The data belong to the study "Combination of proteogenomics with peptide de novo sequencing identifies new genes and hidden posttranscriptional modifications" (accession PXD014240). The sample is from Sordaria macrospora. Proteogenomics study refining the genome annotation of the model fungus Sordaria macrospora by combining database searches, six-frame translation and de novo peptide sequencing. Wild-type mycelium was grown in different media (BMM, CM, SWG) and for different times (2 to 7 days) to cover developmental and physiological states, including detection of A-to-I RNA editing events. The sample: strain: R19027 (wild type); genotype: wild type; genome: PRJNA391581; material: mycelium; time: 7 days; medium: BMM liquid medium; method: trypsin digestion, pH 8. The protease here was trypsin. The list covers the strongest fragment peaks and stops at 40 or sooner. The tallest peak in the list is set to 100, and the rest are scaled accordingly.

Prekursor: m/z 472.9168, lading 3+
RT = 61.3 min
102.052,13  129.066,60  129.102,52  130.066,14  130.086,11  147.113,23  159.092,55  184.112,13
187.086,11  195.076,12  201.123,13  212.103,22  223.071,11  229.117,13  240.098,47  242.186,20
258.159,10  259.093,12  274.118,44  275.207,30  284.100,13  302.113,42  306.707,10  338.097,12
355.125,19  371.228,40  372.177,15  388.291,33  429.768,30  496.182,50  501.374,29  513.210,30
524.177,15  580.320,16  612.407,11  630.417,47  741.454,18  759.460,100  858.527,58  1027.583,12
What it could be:
1) EQDWVEEILKK - 99%
Mods: none
Elemental formula: C64H101N15O21
Cleavages seen: 8 of 10
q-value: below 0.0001
From protein: Enoyl reductase (ER) domain-containing protein (SMACR_06578, A0A8S8ZW39)
Protein positions: 230-240
Taxon: Sordaria macrospora
Observed mass: 1415.729 Da
Order not fixed by the main ion series: E1-Q2, D3-W4
Fragment annotation:
102.052,13 [unassigned]  129.066,60 [unassigned]  129.102,52 [y1-H2O+]  130.066,14 [unassigned]  130.086,11 [y1-NH3+]  147.113,23 [y1+]  159.092,55 [immonium W]  184.112,13 [unassigned]
187.086,11 [unassigned]  195.076,12 [unassigned]  201.123,13 [internal VE-CO]  212.103,22 [unassigned]  223.071,11 [unassigned]  229.117,13 [internal VE]  240.098,47 [b2-H2O+]  242.186,20 [internal LK]
258.159,10 [unassigned]  259.093,12 [internal EE]  274.118,44 [internal DW-CO]  275.207,30 [y2+]  284.100,13 [unassigned]  302.113,42 [internal DW]  306.707,10 [y5-H2O++]  338.097,12 [unassigned]
355.125,19 [b3-H2O+]  371.228,40 [y6-H2O++]  372.177,15 [internal EEI]  388.291,33 [y3+]  429.768,30 [y7++]  496.182,50 [unassigned]  501.374,29 [y4+]  513.210,30 [unassigned]
524.177,15 [unassigned]  580.320,16 [y9++]  612.407,11 [y5-H2O+]  630.417,47 [y5+]  741.454,18 [y6-H2O+]  759.460,100 [y6+]  858.527,58 [y7+]  1027.583,12 [y8-NH3+]